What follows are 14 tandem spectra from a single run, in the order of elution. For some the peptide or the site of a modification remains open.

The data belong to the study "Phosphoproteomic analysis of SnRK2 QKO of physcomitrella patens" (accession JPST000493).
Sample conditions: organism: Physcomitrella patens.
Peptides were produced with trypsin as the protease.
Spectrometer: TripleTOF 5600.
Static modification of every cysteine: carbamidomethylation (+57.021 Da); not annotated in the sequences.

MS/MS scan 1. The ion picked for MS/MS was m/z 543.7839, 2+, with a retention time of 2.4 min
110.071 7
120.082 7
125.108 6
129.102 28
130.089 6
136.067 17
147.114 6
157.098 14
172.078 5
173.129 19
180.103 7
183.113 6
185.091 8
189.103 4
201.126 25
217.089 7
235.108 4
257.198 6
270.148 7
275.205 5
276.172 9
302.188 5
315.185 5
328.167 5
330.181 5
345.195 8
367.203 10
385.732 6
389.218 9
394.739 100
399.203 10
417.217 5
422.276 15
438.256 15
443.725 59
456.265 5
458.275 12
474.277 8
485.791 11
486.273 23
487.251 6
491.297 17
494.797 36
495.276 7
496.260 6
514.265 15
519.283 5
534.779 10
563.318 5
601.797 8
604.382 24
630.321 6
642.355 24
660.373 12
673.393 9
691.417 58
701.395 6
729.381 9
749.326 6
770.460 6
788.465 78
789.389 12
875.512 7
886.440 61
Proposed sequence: LSPSLS(ph)FKK, 98%
Mass error: +1.0 ppm
Fragment ions:
y1 147.114
y2 275.205
y3 422.276
y6 789.389
y7 886.440
y7^2+ 443.725
y8^2+ 487.251
b2 201.126
y1-H2O 129.102
y2-H2O 257.198
y4-H3PO4 491.297
y5-H3PO4 604.382
y6-H3PO4 691.417
y7-H3PO4 788.465
y7-H3PO4^2+ 394.739
y8-H3PO4 875.512
y8-H3PO4^2+ 438.256
b2-H2O 183.113
b4-H2O 367.203
a2 173.129
precursor-H3PO4^2+ 494.797
precursor-H2O^2+ 534.779
int. SP-CO 157.098
int. SP 185.091
int. FK 276.172
imm F 120.082

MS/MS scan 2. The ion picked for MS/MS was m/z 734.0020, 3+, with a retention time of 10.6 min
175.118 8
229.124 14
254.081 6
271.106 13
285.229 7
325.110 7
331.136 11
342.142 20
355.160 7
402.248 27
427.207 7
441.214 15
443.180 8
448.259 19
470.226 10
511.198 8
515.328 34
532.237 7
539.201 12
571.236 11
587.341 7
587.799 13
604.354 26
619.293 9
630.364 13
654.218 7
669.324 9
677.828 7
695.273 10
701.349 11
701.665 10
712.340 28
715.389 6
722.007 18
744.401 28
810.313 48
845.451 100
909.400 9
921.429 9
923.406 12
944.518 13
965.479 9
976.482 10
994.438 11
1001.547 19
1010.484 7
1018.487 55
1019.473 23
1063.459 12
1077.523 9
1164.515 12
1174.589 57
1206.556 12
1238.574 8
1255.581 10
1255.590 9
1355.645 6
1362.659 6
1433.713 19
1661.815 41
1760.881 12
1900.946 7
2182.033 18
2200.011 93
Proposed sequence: S(ph)NSAVDIASTPTEDQPGFKR, 75%; else SNS(ph)AVDIASTPTEDQPGFKR, 20%
Fragment ions, assuming the first:
y1 175.118
y5 604.354
y8 976.482
y9 1077.523
y10 1174.589
y10^2+ 587.799
y12 1362.659
y13 1433.713
y15 1661.815
y16 1760.881
b6 654.218
y5-NH3 587.341
y6-NH3 715.389
y18-H2O 1900.946
b3-H3PO4 271.106
b4-H3PO4 342.142
b5-H3PO4 441.214
b7-H3PO4 669.324
b13-H3PO4 1255.581
precursor-H3PO4^3+ 701.349
int. PTED 443.180
int. PTEDQ 571.236
Probable second peptide in the scan: AVCVVHNETSTGVTNDIGAVR [z=3] - y4 402.248, y5 515.328, y7 744.401, y8 845.451, y9 944.518

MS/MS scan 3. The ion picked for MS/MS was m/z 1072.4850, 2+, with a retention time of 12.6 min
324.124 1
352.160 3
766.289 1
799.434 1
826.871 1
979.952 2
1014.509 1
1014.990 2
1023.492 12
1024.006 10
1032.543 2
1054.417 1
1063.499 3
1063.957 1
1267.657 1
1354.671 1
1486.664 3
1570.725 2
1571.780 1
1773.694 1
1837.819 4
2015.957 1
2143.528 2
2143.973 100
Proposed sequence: RSSYSES(ph)PLEEAPQASVAR, 30%; else RSSYS(ph)ESPLEEAPQASVAR, 10%; else RS(ph)SYSESPLEEAPQASVAR, 10%; else RSS(ph)YSESPLEEAPQASVAR, 10%; else something unlisted, 40%
Fragment ions, assuming the first:
y8 799.434
y12 1267.657
precursor-H3PO4^2+ 1023.492
precursor-H2O^2+ 1063.499
precursor-NH3^2+ 1063.957
precursor 2143.973

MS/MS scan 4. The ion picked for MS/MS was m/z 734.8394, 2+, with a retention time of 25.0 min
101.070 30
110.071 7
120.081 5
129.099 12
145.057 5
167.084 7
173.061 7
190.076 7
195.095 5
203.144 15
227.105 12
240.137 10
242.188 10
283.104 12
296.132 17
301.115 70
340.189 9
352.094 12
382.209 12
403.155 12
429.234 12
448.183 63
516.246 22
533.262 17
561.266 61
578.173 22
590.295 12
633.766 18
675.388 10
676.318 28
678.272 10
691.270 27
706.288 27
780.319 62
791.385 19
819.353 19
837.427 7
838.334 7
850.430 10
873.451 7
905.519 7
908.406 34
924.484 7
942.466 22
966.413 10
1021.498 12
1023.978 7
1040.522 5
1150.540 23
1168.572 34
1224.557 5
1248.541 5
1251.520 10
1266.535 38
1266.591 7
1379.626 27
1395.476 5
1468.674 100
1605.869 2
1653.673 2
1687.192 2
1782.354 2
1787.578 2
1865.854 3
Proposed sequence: DGQFIKPSS(ph)PEIA, 98%
Mass error: -0.3 ppm
Fragment ions:
y4 429.234
y7 780.319
y8 908.406
y9 1021.498
y10 1168.572
b3 301.115
b4 448.183
b5 561.266
b8 873.451
b11 1266.535
b11^2+ 633.766
b12 1379.626
y10-H2O 1150.540
b3-H2O 283.104
b9-H3PO4 942.466
b11-H2O 1248.541
precursor 1468.674
int. IK 242.188
int. PEI 340.189
int. PSS(ph)PEI 691.270
imm Q 101.070
imm F 120.081

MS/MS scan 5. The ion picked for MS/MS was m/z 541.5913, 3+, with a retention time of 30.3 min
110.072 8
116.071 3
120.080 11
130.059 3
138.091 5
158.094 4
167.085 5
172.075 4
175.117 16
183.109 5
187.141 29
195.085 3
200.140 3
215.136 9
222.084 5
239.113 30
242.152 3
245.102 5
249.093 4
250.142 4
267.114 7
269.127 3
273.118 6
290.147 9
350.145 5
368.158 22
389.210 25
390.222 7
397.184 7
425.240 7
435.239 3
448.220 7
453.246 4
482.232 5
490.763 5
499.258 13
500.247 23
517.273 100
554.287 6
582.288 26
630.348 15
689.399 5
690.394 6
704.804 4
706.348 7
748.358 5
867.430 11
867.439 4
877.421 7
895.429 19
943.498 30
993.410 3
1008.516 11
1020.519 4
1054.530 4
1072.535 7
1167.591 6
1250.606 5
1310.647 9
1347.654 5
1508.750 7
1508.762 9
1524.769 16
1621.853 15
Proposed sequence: TLTHEPS(ph)FIQVDR, 99%
Mass error: +1.2 ppm
Fragment ions:
y1 175.117
y2 290.147
y3 389.210
y4 517.273
y5 630.348
y11^2+ 704.804
b2 215.136
b4 453.246
b5 582.288
b8 993.410
y1-NH3 158.094
y2-NH3 273.118
y4-H2O 499.258
y4-NH3 500.247
y8-H3PO4 943.498
y9-H3PO4 1072.535
y11-H3PO4 1310.647
b4-H2O 435.239
b7-H3PO4 748.358
b8-H3PO4 895.429
b8-H3PO4^2+ 448.220
b9-H3PO4 1008.516
a2 187.141
a5 554.287
int. TH 239.113
int. THE-H2O 350.145
int. THE 368.158
imm H 110.072
imm F 120.080

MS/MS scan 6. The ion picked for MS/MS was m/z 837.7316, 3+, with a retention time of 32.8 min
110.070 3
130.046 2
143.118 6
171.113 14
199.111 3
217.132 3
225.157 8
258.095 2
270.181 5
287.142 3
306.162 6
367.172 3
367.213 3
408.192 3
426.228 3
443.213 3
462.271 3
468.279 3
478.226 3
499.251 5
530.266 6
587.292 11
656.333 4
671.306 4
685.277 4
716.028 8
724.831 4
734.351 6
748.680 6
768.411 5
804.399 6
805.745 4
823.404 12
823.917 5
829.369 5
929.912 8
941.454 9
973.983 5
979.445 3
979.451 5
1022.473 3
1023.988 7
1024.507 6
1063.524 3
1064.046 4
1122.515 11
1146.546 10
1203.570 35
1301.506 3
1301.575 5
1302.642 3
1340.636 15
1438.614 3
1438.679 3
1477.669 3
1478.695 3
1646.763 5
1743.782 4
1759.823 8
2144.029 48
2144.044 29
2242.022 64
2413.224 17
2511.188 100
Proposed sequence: GLVPTSVNPAHHGPSEVFGSQAS(ph)R, 60%; else GLVPTSVNPAHHGPSEVFGS(ph)QASR, 40%
Fragment ions, assuming the first:
y6 685.277
y12 1301.575
y13 1438.614
y16 1743.782
y19^2+ 1022.473
y21 2242.022
b2 171.113
b3 270.181
b5 468.279
b8 768.411
y5-H3PO4 530.266
y6-H3PO4 587.292
y7-H3PO4 734.351
y11-H3PO4 1146.546
y12-H3PO4 1203.570
y13-H3PO4 1340.636
y14-H3PO4 1477.669
y16-H3PO4^2+ 823.404
y17-H3PO4 1759.823
y20-H3PO4^2+ 1023.988
y21-H3PO4 2144.029
a2 143.118
precursor 2511.188
int. PTSVN 499.251
imm H 110.070

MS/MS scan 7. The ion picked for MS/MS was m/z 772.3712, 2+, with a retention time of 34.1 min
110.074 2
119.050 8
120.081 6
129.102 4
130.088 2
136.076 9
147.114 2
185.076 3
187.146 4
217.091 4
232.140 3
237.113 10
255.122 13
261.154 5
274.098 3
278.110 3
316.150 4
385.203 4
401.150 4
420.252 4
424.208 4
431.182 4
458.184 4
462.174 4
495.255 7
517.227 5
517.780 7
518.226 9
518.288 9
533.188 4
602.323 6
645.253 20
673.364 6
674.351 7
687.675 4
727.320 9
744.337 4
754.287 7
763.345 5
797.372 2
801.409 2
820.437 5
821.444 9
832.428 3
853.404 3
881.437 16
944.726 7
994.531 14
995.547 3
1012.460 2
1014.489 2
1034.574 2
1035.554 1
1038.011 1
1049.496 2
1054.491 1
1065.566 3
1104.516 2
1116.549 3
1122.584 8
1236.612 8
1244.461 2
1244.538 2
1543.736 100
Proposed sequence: GSYNGAIDSALAYNK, 99%
Mass error: -2.3 ppm
Fragment ions:
y1 147.114
y2 261.154
y4 495.255
y8 881.437
y9 994.531
y10 1065.566
y11 1122.584
y12 1236.612
b11 1049.496
y1-H2O 129.102
y1-NH3 130.088
b6-NH3 533.188
precursor 1543.736
imm Y 136.076

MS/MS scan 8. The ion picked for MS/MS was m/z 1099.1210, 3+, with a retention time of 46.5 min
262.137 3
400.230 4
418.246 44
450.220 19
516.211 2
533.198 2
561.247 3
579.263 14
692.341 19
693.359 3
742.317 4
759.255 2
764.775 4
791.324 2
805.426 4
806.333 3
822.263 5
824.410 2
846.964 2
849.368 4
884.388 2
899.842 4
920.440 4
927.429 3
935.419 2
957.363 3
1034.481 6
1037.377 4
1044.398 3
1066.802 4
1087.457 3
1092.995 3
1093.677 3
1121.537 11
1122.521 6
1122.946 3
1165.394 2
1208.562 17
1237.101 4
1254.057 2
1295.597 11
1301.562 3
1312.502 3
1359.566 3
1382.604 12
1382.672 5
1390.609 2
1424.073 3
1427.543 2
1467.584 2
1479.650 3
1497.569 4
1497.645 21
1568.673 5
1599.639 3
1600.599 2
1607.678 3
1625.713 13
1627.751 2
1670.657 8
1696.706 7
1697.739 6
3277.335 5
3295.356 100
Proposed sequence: SM(ox)QSTKY(ph)DGAFDTAAGADSSSSNDILESTDK, 55%; else SM(ox)QS(ph)TKYDGAFDTAAGADSSSSNDILESTDK, 20%; else S(ph)M(ox)QSTKYDGAFDTAAGADSSSSNDILESTDK, 15%; else SM(ox)QST(ph)KYDGAFDTAAGADSSSSNDILESTDK, 5%
Fragment ions, assuming the first:
y2 262.137
y4 450.220
y5 579.263
y6 692.341
y7 805.426
y8 920.440
y9 1034.481
y10 1121.537
y11 1208.562
y12 1295.597
y13 1382.604
y14 1497.645
y15 1568.673
y16 1625.713
y18^2+ 884.388
b8 1037.377
b11 1312.502
b12 1427.543
b13^2+ 764.775
b15 1670.657
b17^2+ 899.842
b18^2+ 957.363
b20^2+ 1044.398
y5-H2O 561.247
y14-H2O 1479.650
y16-H2O 1607.678
y22-NH3^2+ 1092.995
b5-H2O 533.198

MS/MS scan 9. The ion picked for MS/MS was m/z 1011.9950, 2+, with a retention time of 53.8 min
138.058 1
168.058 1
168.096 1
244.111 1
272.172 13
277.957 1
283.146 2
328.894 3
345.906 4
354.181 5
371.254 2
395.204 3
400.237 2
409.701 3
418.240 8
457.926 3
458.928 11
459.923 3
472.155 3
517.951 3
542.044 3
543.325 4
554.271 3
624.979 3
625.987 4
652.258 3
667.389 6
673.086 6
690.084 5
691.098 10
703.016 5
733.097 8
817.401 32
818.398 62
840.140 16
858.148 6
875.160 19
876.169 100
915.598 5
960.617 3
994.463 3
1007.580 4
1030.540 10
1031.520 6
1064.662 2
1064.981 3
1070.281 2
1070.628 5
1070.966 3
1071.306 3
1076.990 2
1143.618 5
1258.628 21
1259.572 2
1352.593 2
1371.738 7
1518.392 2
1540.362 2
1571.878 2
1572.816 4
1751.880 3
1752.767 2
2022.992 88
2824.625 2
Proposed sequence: VNSAS(ph)LIDINSGTGATAVPR, 55%; else VNS(ph)ASLIDINSGTGATAVPR, 35%
Fragment ions, assuming the first:
y2 272.172
y5 543.325
y11 1030.540
y12 1143.618
y13 1258.628
y14 1371.738
b6 652.258
b13 1352.593
y16-H2O^2+ 817.401
b4-H2O 354.181
b7-H3PO4 667.389
precursor 2022.992

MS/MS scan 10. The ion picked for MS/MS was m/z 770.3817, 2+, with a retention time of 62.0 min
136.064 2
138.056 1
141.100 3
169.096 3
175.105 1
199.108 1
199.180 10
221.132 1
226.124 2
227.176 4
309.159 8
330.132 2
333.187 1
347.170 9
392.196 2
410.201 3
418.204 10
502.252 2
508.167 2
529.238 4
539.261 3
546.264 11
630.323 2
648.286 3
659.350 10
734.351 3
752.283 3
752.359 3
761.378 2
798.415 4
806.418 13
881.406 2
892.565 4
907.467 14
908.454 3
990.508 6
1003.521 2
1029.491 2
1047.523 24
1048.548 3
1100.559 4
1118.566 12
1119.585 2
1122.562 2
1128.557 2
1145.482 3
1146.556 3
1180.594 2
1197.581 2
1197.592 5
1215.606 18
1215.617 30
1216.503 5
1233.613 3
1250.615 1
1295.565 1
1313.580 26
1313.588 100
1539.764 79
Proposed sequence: IIPAGT(ph)TFLQAGRD, 98%
Mass error: -0.4 ppm
Fragment ions:
y3 347.170
y4 418.204
y5 546.264
y6 659.350
y7 806.418
y8 907.467
y12 1313.588
b2 227.176
b7 734.351
b10 1122.562
b12 1250.615
y5-NH3 529.238
y9-H3PO4 990.508
y10-H3PO4 1047.523
y11-H3PO4 1118.566
y12-H3PO4 1215.617
y12-H2O 1295.565
y12-H2O^2+ 648.286
a2 199.180
precursor-H2O^2+ 761.378
precursor 1539.764
int. PA 169.096

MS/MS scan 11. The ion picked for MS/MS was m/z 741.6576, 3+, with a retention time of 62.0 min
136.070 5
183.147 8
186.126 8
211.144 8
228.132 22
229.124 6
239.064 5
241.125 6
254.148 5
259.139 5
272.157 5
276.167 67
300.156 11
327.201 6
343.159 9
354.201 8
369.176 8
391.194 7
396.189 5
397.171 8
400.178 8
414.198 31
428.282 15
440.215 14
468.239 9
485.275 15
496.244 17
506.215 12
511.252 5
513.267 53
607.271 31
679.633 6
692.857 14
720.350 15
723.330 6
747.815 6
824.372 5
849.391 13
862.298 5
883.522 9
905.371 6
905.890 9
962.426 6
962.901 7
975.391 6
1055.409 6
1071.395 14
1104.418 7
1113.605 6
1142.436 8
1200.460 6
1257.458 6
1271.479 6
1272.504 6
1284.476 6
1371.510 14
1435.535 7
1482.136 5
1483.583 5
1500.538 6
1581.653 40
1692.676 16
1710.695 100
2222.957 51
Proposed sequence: DALNVSQAWRWS(ph)LPY(ph)EK, 45%; else something unlisted, 55%
Fragment ions:
y12 1710.695
y14^2+ 962.426
b3 300.156
b4 414.198
b5 513.267
b12^2+ 747.815
y12-H2O 1692.676
b4-H2O 396.189
b4-NH3 397.171
b5-NH3 496.244
a3 272.157
a5 485.275
precursor 2222.957
int. LNV 327.201

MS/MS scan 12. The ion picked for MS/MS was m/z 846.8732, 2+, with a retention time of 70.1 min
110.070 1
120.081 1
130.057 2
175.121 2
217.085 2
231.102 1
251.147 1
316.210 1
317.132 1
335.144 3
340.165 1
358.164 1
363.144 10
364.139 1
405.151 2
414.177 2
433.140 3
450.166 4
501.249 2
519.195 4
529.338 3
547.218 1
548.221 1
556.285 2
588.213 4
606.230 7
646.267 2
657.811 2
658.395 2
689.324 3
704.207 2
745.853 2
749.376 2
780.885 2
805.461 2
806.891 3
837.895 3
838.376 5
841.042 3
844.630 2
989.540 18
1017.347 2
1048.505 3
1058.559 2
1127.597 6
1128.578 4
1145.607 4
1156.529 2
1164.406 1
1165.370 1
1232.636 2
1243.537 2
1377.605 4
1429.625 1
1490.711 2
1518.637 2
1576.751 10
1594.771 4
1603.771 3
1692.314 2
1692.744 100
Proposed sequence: (pyro)-QNHSSS(ph)PSFEQLIR, 90%; else (pyro)-QNHSS(ph)SPSFEQLIR, 5%
Mass error: +0.8 ppm
Fragment ions, assuming the first:
y1 175.121
y4 529.338
y5 658.395
y6 805.461
y8 989.540
y9 1156.529
b3 363.144
b4 450.166
b6 704.207
b10 1164.406
b13 1518.637
y9-H3PO4 1058.559
y10-H3PO4 1145.607
y11-H3PO4 1232.636
b4-NH3 433.140
b5-H2O 519.195
b6-H3PO4 606.230
b9-H2O 1017.347
a3 335.144
precursor-NH3^2+ 838.376
precursor 1692.744
imm H 110.070
imm F 120.081

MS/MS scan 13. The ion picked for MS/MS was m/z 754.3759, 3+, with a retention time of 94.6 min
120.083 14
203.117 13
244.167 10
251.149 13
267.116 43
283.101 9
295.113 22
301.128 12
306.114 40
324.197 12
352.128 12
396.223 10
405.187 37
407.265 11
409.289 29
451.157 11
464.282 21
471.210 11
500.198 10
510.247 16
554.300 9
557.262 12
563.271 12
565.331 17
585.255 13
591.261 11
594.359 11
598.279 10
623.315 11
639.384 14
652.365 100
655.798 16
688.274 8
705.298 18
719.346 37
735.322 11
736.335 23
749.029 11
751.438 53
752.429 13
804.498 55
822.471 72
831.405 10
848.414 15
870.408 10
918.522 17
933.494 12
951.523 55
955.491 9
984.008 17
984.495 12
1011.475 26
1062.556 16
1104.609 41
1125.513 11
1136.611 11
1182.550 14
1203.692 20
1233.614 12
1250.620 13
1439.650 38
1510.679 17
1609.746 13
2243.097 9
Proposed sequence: M(ox)FGFVHLYNGQEAVSTGFIK, 99%
Mass error: +3.2 ppm
Fragment ions:
y3 407.265
y4 464.282
y5 565.331
y6 652.365
y7 751.438
y8 822.471
y9 951.523
y11 1136.611
y12 1250.620
y17^2+ 955.491
y18^2+ 984.008
b2 295.113
b3 352.128
b5 598.279
b6 735.322
b7 848.414
b8 1011.475
b9 1125.513
b9^2+ 563.271
b10 1182.550
b11^2+ 655.798
b12 1439.650
b13 1510.679
b14 1609.746
y9-H2O 933.494
y10-NH3 1062.556
y12-NH3 1233.614
a2 267.116
int. HL 251.149
imm F 120.083

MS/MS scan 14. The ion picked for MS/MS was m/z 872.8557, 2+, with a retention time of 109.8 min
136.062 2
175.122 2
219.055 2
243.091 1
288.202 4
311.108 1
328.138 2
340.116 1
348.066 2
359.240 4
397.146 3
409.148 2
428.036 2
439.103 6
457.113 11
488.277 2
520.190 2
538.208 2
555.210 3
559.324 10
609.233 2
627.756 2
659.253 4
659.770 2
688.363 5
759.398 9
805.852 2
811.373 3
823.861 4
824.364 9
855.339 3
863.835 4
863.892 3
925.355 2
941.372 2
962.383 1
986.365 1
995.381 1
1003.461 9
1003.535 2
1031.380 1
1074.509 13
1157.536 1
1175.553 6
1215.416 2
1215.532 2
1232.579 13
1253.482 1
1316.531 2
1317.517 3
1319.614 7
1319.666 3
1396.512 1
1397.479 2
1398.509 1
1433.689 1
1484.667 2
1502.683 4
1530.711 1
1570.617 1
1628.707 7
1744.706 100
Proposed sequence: GSS(ph)NSGTAEDAEAEAIR, 70%; else GS(ph)SNSGTAEDAEAEAIR, 25%
Fragment ions, assuming the first:
y1 175.122
y2 288.202
y3 359.240
y4 488.277
y5 559.324
y6 688.363
y7 759.398
y9 1003.461
y10 1074.509
y11 1175.553
y12 1232.579
y13 1319.614
b16 1570.617
y11-H2O 1157.536
y12-NH3 1215.532
y15-H3PO4 1502.683
precursor-H3PO4^2+ 823.861
precursor-H2O^2+ 863.835
precursor 1744.706